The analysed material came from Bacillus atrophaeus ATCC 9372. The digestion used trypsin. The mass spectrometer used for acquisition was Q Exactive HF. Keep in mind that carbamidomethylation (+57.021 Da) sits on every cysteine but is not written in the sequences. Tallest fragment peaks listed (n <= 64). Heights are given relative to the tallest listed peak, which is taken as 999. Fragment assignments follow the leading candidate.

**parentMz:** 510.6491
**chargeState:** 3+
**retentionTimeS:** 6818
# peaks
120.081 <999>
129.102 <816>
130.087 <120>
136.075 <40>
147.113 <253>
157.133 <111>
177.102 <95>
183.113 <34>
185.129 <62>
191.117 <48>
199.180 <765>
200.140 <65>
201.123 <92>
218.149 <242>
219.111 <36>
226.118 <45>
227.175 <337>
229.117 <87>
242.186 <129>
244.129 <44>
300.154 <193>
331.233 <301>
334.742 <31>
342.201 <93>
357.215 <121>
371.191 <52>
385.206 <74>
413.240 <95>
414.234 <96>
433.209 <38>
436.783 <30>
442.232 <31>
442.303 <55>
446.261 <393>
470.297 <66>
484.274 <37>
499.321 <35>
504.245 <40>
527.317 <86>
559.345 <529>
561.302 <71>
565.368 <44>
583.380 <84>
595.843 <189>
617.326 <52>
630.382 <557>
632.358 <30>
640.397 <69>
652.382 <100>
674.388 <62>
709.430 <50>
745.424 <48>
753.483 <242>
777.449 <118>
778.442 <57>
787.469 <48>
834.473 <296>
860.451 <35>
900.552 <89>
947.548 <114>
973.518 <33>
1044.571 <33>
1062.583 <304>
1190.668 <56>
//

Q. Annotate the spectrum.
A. 147.113 y1 +K | 218.149 y2 +A | 331.233 y3 +L | 446.261 y4 +D | 559.345 y5 +L | 630.382 y6 +A | 777.449 y7 +F | 834.473 y8 +G | 947.548 y9 +L | 1062.583 y10 +D | 1190.668 y11 +K | 595.843 y11^2 | 652.382 y12^2 +L | 227.175 b2 +LL | 583.380 b5 +LKD | 753.483 b7 +LG | 900.552 b8 +F | 129.102 y1-H2O | 130.087 y1-NH3 | 200.140 y2-H2O | 201.123 y2-NH3 | 1044.571 y10-H2O | 565.368 b5-H2O | 199.180 a2 | 157.133 AL-CO internal | 185.129 AL internal | 191.117 FA-CO internal | 219.111 FA internal | 229.117 DL internal | 242.186 LK internal | 244.129 KD internal | 300.154 ALD internal | 342.201 LDL internal | 357.215 LKD internal | 413.240 ALDL internal | 414.234 KDLG internal | 433.209 DLGF internal | 470.297 LLKD internal | 120.081 imm(F)

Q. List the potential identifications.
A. LLLKDLGFALDLAK
Confidence: 0.99

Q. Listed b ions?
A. b2, b5, b7 and b8.

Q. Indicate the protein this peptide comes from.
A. 3-hydroxyisobutyrate dehydrogenase (BATR1942_02815, A0ABM5LUM6), residues 238 to 251.